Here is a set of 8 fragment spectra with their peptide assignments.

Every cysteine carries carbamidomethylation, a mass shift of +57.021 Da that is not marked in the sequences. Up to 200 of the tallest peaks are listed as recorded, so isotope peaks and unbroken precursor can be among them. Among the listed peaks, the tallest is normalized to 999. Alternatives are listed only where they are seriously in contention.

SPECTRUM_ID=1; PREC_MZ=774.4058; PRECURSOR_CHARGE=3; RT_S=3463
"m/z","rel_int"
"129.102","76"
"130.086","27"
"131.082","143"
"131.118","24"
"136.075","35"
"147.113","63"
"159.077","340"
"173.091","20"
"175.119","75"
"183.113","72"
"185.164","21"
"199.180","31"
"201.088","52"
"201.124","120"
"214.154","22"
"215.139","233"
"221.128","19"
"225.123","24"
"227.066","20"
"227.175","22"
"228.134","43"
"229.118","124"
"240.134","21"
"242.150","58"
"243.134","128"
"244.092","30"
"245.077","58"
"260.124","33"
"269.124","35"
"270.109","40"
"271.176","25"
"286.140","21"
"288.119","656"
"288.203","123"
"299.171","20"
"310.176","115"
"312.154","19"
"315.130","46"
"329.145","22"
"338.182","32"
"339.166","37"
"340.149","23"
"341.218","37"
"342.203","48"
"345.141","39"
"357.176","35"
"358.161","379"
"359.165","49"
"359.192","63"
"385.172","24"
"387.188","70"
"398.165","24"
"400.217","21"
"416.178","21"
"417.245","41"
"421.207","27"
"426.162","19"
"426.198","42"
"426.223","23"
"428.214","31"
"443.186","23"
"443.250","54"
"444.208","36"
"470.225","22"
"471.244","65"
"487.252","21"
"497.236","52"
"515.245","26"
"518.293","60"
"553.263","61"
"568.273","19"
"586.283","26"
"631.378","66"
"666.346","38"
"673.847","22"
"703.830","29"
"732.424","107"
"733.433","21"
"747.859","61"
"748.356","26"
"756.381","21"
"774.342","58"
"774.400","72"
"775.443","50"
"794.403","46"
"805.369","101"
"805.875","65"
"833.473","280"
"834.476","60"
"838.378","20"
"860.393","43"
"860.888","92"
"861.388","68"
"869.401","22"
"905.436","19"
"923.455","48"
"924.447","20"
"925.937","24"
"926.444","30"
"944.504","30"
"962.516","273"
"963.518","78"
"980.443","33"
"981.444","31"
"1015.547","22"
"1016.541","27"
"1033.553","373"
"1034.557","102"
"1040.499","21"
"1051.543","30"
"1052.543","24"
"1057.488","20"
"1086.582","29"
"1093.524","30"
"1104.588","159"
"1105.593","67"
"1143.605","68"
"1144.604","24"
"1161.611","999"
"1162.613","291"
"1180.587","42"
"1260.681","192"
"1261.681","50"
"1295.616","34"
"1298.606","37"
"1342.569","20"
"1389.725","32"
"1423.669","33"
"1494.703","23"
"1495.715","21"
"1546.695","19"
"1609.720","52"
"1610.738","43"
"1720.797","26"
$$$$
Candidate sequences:
  [Carbamyl]-TTVVTTQSAEVGAAETTLTELR - high, 90%
Theoretical neutral mass: 2320.1758 Da; Backbone bonds with an ion: 13 of 21; Stretches of unproven order: T1-A9
Peaks accounted for: {"175.119": "y1", "228.134": "int(VGA)", "270.109": "int(SAE-H2O)", "271.176": "y2-NH3", "286.140": "int(EVG)", "288.119": "int(SAE)", "288.203": "y2", "299.171": "int(VGAA)", "329.145": "int(GAAE)", "357.176": "int(AEVG)", "387.188": "int(SAEV)", "400.217": "y3-NH3", "416.178": "int(QSAE)", "417.245": "y3", "518.293": "y4", "631.378": "y5", "732.424": "y6", "733.433": "y6 isotope", "774.400": "parent 3+", "833.473": "y7", "834.476": "y7 isotope", "944.504": "y8-H2O", "962.516": "y8", "963.518": "y8 isotope", "1015.547": "y9-H2O", "1033.553": "y9", "1034.557": "y9 isotope", "1086.582": "y10-H2O", "1104.588": "y10", "1105.593": "y10 isotope", "1143.605": "y11-H2O", "1144.604": "y11-H2O isotope", "1161.611": "y11", "1162.613": "y11 isotope", "1260.681": "y12", "1261.681": "y12 isotope", "1389.725": "y13"}

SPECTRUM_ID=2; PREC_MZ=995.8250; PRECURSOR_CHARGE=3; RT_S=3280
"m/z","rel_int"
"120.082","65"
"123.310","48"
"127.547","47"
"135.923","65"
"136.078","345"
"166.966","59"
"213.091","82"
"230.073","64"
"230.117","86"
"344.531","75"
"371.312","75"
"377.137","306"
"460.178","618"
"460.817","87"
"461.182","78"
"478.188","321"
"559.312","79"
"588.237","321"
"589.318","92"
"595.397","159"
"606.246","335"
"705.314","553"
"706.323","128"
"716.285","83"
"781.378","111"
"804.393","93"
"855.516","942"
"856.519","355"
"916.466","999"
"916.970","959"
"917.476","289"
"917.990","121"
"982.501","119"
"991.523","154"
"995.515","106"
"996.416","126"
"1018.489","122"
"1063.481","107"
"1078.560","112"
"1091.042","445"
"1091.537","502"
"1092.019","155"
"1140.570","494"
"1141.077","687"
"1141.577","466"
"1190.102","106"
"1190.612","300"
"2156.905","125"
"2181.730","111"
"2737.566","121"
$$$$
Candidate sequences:
  VDYTQVVFSDPGELKNDSPLDYENIK - high, 90%
Theoretical neutral mass: 2984.4291 Da; Backbone bonds with an ion: 7 of 25; Stretches of unproven order: V1-Q5, F8-D10, P11-D17, P19-L20, D21-K26
Peaks accounted for: {"120.082": "F immonium", "136.078": "Y immonium", "781.378": "y6", "916.466": "y16 2+", "916.970": "y16 2+ isotope", "917.476": "y16 2+ 2nd isotope", "991.523": "y8", "1078.560": "y9", "1091.042": "y19 2+", "1091.537": "y19 2+ isotope", "1140.570": "y20 2+", "1141.077": "y20 2+ isotope", "1141.577": "y20 2+ 2nd isotope", "1190.102": "y21 2+"}

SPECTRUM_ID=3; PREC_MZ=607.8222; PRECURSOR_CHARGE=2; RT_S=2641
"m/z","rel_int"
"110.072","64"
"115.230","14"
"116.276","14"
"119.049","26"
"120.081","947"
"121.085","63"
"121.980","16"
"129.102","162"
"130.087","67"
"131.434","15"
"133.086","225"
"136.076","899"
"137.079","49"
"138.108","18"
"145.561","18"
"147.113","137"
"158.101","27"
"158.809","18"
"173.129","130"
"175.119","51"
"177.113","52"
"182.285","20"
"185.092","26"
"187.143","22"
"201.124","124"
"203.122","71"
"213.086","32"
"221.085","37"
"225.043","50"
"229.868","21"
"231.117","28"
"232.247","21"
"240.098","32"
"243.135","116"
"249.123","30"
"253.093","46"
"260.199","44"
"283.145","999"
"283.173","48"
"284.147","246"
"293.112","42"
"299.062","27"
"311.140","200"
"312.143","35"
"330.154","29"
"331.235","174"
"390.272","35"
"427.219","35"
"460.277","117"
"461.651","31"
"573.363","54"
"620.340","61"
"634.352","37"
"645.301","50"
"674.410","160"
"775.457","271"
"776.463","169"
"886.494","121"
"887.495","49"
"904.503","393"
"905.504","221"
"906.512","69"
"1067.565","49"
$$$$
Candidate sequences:
  FYETTLEALK - very high, 99%
Theoretical neutral mass: 1213.6231 Da; Backbone bonds with an ion: 9 of 9; Stretches of unproven order: none
Peaks accounted for: {"120.081": "F immonium", "121.085": "F immonium isotope", "129.102": "y1-H2O", "130.087": "y1-NH3", "136.076": "Y immonium", "137.079": "Y immonium isotope", "147.113": "y1", "243.135": "int(LE)", "260.199": "y2", "283.145": "a2", "284.147": "a2 isotope", "293.112": "int(YE)", "311.140": "b2", "312.143": "b2 isotope", "331.235": "y3", "460.277": "y4", "573.363": "y5", "674.410": "y6", "775.457": "y7", "776.463": "y7 isotope", "886.494": "y8-H2O", "887.495": "y8-H2O isotope", "904.503": "y8", "905.504": "y8 isotope", "906.512": "y8 2nd isotope", "1067.565": "y9"}

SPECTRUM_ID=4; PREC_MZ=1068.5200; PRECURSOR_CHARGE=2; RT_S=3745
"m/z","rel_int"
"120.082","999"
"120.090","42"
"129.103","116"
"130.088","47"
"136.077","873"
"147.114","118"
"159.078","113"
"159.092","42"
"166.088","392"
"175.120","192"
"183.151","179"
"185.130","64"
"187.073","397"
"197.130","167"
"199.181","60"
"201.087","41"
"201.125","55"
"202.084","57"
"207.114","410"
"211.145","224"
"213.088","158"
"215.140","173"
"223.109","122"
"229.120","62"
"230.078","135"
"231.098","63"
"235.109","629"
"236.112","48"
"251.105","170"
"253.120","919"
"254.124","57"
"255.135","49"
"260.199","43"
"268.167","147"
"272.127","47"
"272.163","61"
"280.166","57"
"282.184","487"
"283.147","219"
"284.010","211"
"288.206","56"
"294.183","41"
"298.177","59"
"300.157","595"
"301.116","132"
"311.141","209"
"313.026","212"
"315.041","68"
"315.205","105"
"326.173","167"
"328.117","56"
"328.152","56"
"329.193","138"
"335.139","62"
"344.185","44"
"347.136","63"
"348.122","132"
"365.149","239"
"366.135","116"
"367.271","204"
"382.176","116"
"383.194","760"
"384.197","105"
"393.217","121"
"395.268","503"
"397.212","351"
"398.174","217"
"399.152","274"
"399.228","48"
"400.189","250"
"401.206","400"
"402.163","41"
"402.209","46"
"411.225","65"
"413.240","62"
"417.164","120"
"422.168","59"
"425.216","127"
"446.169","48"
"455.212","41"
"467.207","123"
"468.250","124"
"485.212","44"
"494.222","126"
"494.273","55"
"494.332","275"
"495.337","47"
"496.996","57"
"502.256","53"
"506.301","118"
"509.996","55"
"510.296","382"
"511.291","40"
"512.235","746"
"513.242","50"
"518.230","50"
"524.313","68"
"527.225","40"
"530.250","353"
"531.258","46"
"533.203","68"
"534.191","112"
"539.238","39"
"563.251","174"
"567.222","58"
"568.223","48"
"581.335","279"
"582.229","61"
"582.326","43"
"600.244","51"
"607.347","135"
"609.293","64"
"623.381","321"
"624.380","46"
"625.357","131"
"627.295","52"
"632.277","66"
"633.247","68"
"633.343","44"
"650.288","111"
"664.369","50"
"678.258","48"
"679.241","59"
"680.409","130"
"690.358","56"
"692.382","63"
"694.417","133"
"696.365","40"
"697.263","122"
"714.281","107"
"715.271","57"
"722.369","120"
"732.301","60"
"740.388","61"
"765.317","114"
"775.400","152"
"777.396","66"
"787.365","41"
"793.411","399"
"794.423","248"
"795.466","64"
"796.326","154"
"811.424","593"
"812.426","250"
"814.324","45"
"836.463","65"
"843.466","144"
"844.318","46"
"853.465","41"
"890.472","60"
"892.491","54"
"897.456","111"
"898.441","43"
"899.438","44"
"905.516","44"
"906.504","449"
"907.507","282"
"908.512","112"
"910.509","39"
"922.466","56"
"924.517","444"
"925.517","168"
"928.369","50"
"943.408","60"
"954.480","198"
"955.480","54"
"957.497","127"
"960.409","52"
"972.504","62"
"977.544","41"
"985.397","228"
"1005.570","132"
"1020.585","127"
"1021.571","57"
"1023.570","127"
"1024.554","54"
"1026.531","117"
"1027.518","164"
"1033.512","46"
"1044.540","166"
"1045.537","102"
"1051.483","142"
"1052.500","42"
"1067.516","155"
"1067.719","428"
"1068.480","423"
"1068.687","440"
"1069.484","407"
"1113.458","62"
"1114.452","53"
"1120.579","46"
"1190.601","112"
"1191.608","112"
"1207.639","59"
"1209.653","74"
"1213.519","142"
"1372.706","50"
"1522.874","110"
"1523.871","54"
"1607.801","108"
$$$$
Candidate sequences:
  DALTEPLAIVEGYNSYFSF - very high, 99%
Theoretical neutral mass: 2135.0099 Da; Backbone bonds with an ion: 15 of 18; Stretches of unproven order: D1-A2, P6-L7, E11-G12
Peaks accounted for: {"120.082": "F immonium", "136.077": "Y immonium", "159.078": "a2", "166.088": "y1", "183.151": "int(PL-CO)", "185.130": "int(AL)", "187.073": "b2", "197.130": "int(LT-H2O)", "201.125": "int(VE-CO)", "202.084": "int(NS)", "211.145": "int(PL)", "213.088": "int(TE-H2O)", "215.140": "int(LT)", "223.109": "int(SY-CO)", "229.120": "int(VE)", "231.098": "int(TE)", "235.109": "y2-H2O", "236.112": "y2-H2O isotope", "251.105": "int(SY)", "253.120": "y2", "254.124": "y2 isotope", "272.163": "a3", "282.184": "int(PLA)", "283.147": "int(YF-CO)", "300.157": "b3", "311.141": "int(YF)", "326.173": "int(LTE-H2O)", "328.152": "int(TEP)", "335.139": "int(GYN)", "344.185": "int(LTE)", "347.136": "int(YNS-H2O)", "365.149": "int(YNS)", "382.176": "y3-H2O", "383.194": "b4-H2O", "384.197": "b4-H2O isotope", "395.268": "int(PLAI)", "398.174": "int(SYF)", "399.228": "int(IVEG)", "400.189": "y3", "401.206": "b4", "402.209": "b4 isotope", "411.225": "int(EPLA)", "413.240": "int(AIVE)", "422.168": "int(GYNS)", "502.256": "a5", "512.235": "b5-H2O", "513.242": "b5-H2O isotope", "530.250": "b5", "531.258": "b5 isotope", "563.251": "y4", "609.293": "b6-H2O", "623.381": "int(PLAIVE)", "624.380": "int(PLAIVE) isotope", "632.277": "y5-H2O", "650.288": "y5", "722.369": "b7-H2O", "740.388": "b7", "793.411": "b8-H2O", "811.424": "b8", "812.426": "b8 isotope", "906.504": "b9-H2O", "907.507": "b9-H2O isotope", "908.512": "b9-H2O 2nd isotope", "924.517": "b9", "925.517": "b9 isotope", "1005.570": "b10-H2O", "1023.570": "b10", "1113.458": "y9", "1114.452": "y9 isotope", "1209.653": "b12", "1372.706": "b13"}

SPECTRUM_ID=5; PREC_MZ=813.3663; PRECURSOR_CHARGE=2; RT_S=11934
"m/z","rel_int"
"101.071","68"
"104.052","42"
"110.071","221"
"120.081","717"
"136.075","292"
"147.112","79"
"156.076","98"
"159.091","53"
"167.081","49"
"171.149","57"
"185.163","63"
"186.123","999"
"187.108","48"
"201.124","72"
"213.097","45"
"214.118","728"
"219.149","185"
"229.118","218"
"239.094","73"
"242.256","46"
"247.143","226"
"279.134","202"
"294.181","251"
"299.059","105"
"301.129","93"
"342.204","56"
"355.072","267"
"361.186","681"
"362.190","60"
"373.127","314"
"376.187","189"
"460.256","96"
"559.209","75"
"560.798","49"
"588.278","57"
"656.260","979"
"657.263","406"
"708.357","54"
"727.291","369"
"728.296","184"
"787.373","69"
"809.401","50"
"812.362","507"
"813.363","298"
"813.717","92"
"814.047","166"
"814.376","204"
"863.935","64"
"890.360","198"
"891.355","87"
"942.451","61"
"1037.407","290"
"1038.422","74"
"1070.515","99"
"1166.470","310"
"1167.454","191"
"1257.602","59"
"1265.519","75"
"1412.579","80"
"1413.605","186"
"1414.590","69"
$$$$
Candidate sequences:
  NVFVEFYAPWCGH - very high, 99%
Theoretical neutral mass: 1624.7133 Da; Backbone bonds with an ion: 11 of 12; Stretches of unproven order: N1-V2
Peaks accounted for: {"110.071": "H immonium", "120.081": "F immonium", "136.075": "Y immonium", "156.076": "y1", "159.091": "W immonium", "186.123": "a2", "201.124": "int(VE-CO)", "213.097": "y2", "214.118": "b2", "219.149": "int(VF-CO)", "229.118": "int(VE)", "247.143": "int(VF)", "361.186": "b3", "362.190": "b3 isotope", "373.127": "y3", "376.187": "int(FVE)", "460.256": "b4", "559.209": "y4", "656.260": "y5", "657.263": "y5 isotope", "727.291": "y6", "728.296": "y6 isotope", "813.363": "parent 2+", "890.360": "y7", "1037.407": "y8", "1166.470": "y9", "1265.519": "y10", "1412.579": "y11", "1413.605": "b11"}

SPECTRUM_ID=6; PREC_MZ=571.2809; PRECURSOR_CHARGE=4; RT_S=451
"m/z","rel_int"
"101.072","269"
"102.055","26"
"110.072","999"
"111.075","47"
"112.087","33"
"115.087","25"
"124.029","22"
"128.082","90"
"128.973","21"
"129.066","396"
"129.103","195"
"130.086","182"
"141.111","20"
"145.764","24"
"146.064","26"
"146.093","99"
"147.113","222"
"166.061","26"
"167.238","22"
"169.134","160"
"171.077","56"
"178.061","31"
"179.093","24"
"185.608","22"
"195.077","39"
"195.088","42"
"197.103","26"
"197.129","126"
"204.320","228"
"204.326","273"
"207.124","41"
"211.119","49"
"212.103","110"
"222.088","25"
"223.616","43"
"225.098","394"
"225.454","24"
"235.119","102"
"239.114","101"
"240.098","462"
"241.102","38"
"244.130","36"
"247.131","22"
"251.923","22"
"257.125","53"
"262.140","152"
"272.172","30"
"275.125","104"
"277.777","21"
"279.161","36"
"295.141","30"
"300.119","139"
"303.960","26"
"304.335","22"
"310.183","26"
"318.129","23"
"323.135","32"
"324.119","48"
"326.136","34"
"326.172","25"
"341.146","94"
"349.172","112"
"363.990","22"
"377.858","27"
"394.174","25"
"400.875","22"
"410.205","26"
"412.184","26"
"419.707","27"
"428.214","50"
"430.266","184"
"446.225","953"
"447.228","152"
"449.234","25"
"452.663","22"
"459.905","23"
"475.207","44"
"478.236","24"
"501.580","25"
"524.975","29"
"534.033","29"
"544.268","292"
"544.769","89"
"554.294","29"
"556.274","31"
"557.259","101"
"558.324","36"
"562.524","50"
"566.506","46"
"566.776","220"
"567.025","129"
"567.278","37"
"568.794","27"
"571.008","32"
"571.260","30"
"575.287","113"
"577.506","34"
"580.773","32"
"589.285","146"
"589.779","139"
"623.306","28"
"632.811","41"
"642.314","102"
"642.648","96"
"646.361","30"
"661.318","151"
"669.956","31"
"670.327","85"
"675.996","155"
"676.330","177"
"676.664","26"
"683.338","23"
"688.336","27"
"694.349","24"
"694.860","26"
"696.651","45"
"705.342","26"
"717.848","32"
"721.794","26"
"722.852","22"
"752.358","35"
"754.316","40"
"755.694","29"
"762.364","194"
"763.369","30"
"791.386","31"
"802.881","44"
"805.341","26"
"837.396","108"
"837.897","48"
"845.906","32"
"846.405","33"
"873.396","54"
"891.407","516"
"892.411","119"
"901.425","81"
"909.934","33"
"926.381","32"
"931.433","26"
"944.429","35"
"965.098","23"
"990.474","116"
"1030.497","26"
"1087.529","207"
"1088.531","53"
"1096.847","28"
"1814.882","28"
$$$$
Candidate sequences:
  [Carbamyl]-ANDKHSHKPHPVETSQPSDK - high, 90%
Theoretical neutral mass: 2281.0836 Da; Backbone bonds with an ion: 9 of 19; Stretches of unproven order: A1-H10, S15-Q16
Peaks accounted for: {"101.072": "Q immonium", "102.055": "E immonium", "110.072": "H immonium", "111.075": "H immonium isotope", "129.103": "y1-H2O", "130.086": "y1-NH3", "147.113": "y1", "169.134": "int(PV-CO)", "197.103": "int(HS-CO)", "197.129": "int(PV)", "207.124": "int(PH-CO)", "223.616": "y4 2+", "225.098": "int(HS)", "235.119": "int(PH)", "244.130": "y2-H2O", "262.140": "y2", "300.119": "int(PSD)", "318.129": "int(ETS)", "326.172": "int(PVE)", "349.172": "y3", "428.214": "y4-H2O", "446.225": "y4", "447.228": "y4 isotope", "544.268": "y10 2+", "544.769": "y10 2+ isotope", "556.274": "y5-H2O", "557.259": "y5-NH3", "566.776": "parent-H2O 4+", "567.025": "parent-NH3 4+", "567.278": "parent-NH3 4+ isotope", "589.285": "b10-H2O 2+", "589.779": "b10-NH3 2+", "642.314": "int(PVETSQ)", "661.318": "y6", "752.358": "b13-NH3 2+", "762.364": "y7", "763.369": "y7 isotope", "802.881": "b14-NH3 2+", "845.906": "b15-H2O 2+", "846.405": "b15-H2O 2+ isotope", "873.396": "y8-H2O", "891.407": "y8", "892.411": "y8 isotope", "909.934": "b16-H2O 2+", "944.429": "b8-NH3", "990.474": "y9", "1087.529": "y10", "1088.531": "y10 isotope"}

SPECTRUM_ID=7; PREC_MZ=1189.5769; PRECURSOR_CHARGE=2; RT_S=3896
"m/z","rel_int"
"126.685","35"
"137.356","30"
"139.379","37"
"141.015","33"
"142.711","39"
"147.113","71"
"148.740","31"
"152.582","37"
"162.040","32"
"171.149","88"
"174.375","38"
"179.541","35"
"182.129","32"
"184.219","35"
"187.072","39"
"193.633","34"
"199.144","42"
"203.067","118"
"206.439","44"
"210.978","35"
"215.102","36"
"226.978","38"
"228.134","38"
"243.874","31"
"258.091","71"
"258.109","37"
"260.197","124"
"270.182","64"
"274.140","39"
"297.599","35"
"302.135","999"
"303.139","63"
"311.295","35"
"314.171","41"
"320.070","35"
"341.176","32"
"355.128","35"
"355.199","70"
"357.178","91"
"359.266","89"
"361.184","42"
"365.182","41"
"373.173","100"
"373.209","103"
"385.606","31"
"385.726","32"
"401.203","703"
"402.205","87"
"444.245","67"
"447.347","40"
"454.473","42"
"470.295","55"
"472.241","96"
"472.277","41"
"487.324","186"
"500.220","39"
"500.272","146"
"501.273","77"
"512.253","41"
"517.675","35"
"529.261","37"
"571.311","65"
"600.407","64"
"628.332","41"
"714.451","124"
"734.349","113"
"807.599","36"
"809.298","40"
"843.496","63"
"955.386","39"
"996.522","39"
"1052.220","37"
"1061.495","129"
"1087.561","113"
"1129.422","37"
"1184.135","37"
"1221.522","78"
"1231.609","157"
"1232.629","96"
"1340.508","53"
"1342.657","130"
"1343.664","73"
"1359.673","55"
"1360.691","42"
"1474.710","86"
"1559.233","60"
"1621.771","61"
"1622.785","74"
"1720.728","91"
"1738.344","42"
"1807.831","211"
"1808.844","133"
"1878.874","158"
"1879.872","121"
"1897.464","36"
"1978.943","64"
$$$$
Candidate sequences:
  SDVVVAGEFDQGSDEENIQVLK - very high, 99%
Theoretical neutral mass: 2377.1285 Da; Backbone bonds with an ion: 18 of 21; Stretches of unproven order: S1-D2, G12-S13, D14-E15
Peaks accounted for: {"147.113": "y1", "171.149": "int(VV-CO)", "187.072": "int(GE)", "199.144": "int(VV)", "203.067": "b2", "215.102": "int(DV)", "228.134": "int(NI)", "258.109": "int(AGE)", "260.197": "y2", "270.182": "int(VVA)", "274.140": "a3", "302.135": "b3", "303.139": "b3 isotope", "314.171": "int(DVV)", "357.178": "int(ENI)", "359.266": "y3", "373.209": "a4", "401.203": "b4", "402.205": "b4 isotope", "470.295": "y4-NH3", "472.277": "a5", "487.324": "y4", "500.272": "b5", "501.273": "b5 isotope", "571.311": "b6", "600.407": "y5", "628.332": "b7", "714.451": "y6", "843.496": "y7", "1087.561": "y9", "1231.609": "y11", "1342.657": "y12-NH3", "1343.664": "y12-NH3 isotope", "1359.673": "y12", "1474.710": "y13", "1621.771": "y14", "1622.785": "y14 isotope", "1807.831": "y16", "1808.844": "y16 isotope", "1878.874": "y17", "1879.872": "y17 isotope"}

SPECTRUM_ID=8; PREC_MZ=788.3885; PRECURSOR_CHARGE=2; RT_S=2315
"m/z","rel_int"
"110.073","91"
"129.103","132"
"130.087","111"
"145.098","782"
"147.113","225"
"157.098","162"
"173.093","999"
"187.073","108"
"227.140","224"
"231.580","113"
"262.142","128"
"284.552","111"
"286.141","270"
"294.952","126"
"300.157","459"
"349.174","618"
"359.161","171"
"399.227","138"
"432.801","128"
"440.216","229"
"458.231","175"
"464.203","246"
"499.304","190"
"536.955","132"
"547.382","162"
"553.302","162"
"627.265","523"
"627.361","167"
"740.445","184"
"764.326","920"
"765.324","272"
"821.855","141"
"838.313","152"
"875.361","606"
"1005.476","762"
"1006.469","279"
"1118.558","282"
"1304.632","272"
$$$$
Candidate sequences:
  TAVGEIIQHYDSDK - very high, 99%
Theoretical neutral mass: 1574.7577 Da; Backbone bonds with an ion: 10 of 13; Stretches of unproven order: T1-A2, G4-E5, I7-Q8
Peaks accounted for: {"110.073": "H immonium", "129.103": "y1-H2O", "130.087": "y1-NH3", "145.098": "a2", "147.113": "y1", "157.098": "int(VG)", "173.093": "b2", "187.073": "int(GE)", "262.142": "y2", "286.141": "int(VGE)", "300.157": "int(GEI)", "349.174": "y3", "399.227": "int(VGEI)", "440.216": "b5-H2O", "458.231": "b5", "464.203": "y4", "553.302": "b6-H2O", "627.265": "y5", "764.326": "y6", "765.324": "y6 isotope", "875.361": "y7-NH3", "1005.476": "y8", "1118.558": "y9", "1304.632": "y11"}

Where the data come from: Taxonomy: Homo sapiens. Fragmentation was done with HCD.